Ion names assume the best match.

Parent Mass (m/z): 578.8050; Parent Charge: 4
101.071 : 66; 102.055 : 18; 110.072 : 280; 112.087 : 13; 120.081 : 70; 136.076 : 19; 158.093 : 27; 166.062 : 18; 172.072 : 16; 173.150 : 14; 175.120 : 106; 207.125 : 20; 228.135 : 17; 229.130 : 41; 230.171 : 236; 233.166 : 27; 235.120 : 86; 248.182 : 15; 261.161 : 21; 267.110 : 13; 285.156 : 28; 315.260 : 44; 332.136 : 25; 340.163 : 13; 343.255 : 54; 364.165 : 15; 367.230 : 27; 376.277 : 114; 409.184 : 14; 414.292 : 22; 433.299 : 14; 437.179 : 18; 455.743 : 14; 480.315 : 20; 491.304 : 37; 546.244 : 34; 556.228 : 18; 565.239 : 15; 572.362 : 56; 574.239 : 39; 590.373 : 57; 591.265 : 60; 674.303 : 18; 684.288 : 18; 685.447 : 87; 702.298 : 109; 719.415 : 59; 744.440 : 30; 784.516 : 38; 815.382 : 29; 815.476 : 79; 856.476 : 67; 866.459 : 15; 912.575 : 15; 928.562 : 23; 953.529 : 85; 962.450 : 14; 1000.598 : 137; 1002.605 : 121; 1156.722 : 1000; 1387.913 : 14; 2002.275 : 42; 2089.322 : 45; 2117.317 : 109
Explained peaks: 376.277: y1, 491.304: y2, 590.373: y3, 719.415: y4, 856.476: y5, 953.529: y6, 235.120: b2, 437.179: b4, 574.239: b5, 702.298: b6, 815.382: b7, 962.450: b8, 572.362: y3-H2O, 332.136: b3-H2O, 556.228: b5-H2O, 684.288: b6-H2O, 207.125: a2, 409.184: a4, 546.244: a5, 674.303: a6, 285.156: int IGN, 364.165: int PHE, 565.239: int PDSHQ, 101.071: immonium Q, 102.055: immonium E, 110.072: immonium H, 120.081: immonium F, 230.171: intact tag
Putative peptide: HPDSHQLFIGNLPHEVDK[TMT6plex], probability 99%
Elemental formula: C101[13C]4H159N28[15N]O30 | Intensity explained: 41% | Bonds covered: 12 of 17 | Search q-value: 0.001 | Observed mass: 2311.191 Da | Order taken from the database: H1-P2, D3-S4, I9-L12

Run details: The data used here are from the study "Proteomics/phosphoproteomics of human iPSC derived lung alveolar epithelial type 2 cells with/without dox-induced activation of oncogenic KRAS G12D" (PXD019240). Organism(s): Homo sapiens. Digestion of the proteins employed trypsin. MS/MS acquired on Q Exactive HF-X. Fragment peaks have been charge-reduced to 1+ wherever their charge could be determined.